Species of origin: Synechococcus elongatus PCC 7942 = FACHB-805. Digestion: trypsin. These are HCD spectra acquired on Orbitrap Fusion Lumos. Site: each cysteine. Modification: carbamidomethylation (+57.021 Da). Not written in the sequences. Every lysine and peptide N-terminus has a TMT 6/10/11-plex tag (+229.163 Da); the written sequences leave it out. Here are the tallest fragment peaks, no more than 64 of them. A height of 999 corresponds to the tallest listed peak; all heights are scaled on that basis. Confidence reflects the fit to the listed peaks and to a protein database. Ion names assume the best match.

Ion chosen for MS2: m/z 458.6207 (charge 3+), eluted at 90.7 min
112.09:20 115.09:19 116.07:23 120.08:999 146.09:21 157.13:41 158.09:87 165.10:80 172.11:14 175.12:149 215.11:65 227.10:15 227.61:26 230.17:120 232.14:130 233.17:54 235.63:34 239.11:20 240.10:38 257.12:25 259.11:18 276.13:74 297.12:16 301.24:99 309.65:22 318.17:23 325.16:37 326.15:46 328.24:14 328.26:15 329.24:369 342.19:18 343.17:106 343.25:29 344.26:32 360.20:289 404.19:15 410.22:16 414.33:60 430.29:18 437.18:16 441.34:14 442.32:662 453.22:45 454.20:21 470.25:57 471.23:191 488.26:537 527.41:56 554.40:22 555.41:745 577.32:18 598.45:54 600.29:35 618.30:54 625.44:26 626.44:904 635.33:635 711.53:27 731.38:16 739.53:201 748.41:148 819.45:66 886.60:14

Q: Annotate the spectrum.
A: {"175.12": "y1", "232.14": "y2", "360.20": "y3", "488.26": "y4", "635.33": "y5", "318.17": "y5(2+)", "748.41": "y6", "819.45": "y7", "329.24": "b1", "442.32": "b2", "555.41": "b3", "626.44": "b4", "739.53": "b5", "886.60": "b6", "158.09": "y1-NH3", "215.11": "y2-NH3", "342.19": "y3-H2O", "343.17": "y3-NH3", "470.25": "y4-H2O", "471.23": "y4-NH3", "618.30": "y5-NH3", "309.65": "y5-NH3(2+)", "731.38": "y6-NH3", "301.24": "a1", "414.33": "a2", "527.41": "a3", "598.45": "a4", "711.53": "a5", "257.12": "internal-QQ", "276.13": "internal-FQ", "404.19": "internal-FQQ", "112.09": "immonium R-NH3", "120.08": "immonium F", "230.17": "whole tag"}

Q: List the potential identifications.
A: VILALFQQGR
Conf.: 99%
Competing matches: -

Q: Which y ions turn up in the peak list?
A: y1, y2, y3, y4, y5, y6 and y7.

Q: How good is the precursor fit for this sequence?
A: The expected m/z is 458.6204, making the error +0.7 ppm.